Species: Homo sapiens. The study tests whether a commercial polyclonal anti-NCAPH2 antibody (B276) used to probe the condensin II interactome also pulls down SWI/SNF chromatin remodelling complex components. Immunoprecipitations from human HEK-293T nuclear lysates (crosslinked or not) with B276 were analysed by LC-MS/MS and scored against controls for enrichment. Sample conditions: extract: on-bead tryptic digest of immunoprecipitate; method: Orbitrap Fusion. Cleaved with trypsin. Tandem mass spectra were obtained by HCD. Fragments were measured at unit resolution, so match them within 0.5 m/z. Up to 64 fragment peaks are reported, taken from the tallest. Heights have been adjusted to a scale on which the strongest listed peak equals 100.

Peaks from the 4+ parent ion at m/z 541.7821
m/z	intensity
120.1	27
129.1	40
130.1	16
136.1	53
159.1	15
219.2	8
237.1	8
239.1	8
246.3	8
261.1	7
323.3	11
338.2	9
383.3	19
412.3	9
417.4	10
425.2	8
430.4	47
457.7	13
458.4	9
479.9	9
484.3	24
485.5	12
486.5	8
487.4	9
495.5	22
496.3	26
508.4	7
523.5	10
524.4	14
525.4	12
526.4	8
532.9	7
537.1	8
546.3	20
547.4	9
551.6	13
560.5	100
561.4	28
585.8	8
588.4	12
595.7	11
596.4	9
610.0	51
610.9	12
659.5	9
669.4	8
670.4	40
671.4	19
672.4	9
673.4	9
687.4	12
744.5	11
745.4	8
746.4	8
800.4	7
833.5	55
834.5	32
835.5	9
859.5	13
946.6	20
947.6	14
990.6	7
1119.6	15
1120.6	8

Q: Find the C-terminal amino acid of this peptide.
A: Lysine (K)

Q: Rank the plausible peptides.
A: RKGPSFADMEVLYWTHVK
Match probability: 0.99

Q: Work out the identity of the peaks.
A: 120.1 is imm. F | 129.1 is a1 or y1-H2O | 136.1 is imm. Y | 159.1 is imm. W | 246.3 is y2 | 383.3 is y3 | 417.4 is y6^2+ | 430.4 is b8^2+ | 484.3 is y4 | 508.4 is b5-H2O | 523.5 is y8^2+ | 560.5 is b10^2+ | 610.0 is b11^2+ | 670.4 is y5 | 671.4 is y5 iso1 | 744.5 is b7 | 746.4 is y12^2+ | 833.5 is y6 | 834.5 is y6 iso1 | 859.5 is b8 | 946.6 is y7 | 947.6 is y7 iso1 | 990.6 is b9 | 1119.6 is b10 | 1120.6 is b10 iso1

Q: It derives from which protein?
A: Condensin-2 complex subunit H2 (NCAPH2, Q6IBW4), residues 381 to 398.